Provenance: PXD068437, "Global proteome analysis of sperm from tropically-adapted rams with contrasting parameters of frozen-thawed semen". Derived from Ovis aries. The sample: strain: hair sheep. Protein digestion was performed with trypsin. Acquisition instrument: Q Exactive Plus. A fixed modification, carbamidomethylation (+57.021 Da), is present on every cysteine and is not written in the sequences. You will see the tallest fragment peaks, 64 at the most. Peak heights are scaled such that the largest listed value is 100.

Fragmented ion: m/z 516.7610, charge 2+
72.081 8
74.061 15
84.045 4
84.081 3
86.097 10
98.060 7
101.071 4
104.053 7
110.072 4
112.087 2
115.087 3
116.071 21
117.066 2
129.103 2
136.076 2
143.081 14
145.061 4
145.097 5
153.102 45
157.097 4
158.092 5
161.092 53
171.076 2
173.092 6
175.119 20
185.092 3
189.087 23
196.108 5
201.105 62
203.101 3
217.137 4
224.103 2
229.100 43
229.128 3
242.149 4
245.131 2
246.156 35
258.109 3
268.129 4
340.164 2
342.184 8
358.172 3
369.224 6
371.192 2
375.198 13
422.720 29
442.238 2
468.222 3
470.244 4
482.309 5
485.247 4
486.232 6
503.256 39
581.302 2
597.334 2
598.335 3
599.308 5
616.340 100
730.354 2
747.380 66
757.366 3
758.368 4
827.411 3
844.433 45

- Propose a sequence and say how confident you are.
  - TSPMLQEAR [99%]

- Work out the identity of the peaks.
  a1 = 74.06 | imm E-H2O = 84.05 | imm L/I = 86.10 | imm Q = 101.07 | imm M = 104.05 | imm R-NH3 = 112.09 | int(SP-CO) = 157.10 | y1-NH3 = 158.09 | a2 = 161.09 | b2-H2O = 171.08 | y1 = 175.12 | int(SP) = 185.09 | b2 = 189.09 | int(PM-CO) = 201.11 | int(ML-CO) = 217.14 | int(PM) = 229.10 | y2-NH3 = 229.13 | int(LQ) = 242.15 | int(ML) = 245.13 | y2 = 246.16 | int(QE) = 258.11 | b3-H2O = 268.13 | int(PML) = 342.18 | y3-NH3 = 358.17 | int(LQE) = 371.19 | y3 = 375.20 | y7++ = 422.72 | int(PMLQ) = 470.24 | y4-H2O = 485.25 | y4-NH3 = 486.23 | y4 = 503.26 | y5-H2O = 598.34 | y5-NH3 = 599.31 | y5 = 616.34 | y6-NH3 = 730.35 | y6 = 747.38 | y7-NH3 = 827.41 | y7 = 844.43

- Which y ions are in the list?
  y1, y2, y3, y4, y5, y6 and y7.

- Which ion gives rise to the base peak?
  The ion at m/z 616.340 is y5, corresponding to the last 5 residues (LQEAR), charge 1+.

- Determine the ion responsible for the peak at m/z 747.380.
  m/z 747.380 represents y6, namely the last 6 residues (MLQEAR), charge 1+.

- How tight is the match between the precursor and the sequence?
  The m/z should be 516.7608 in theory, so the error is +0.5 ppm.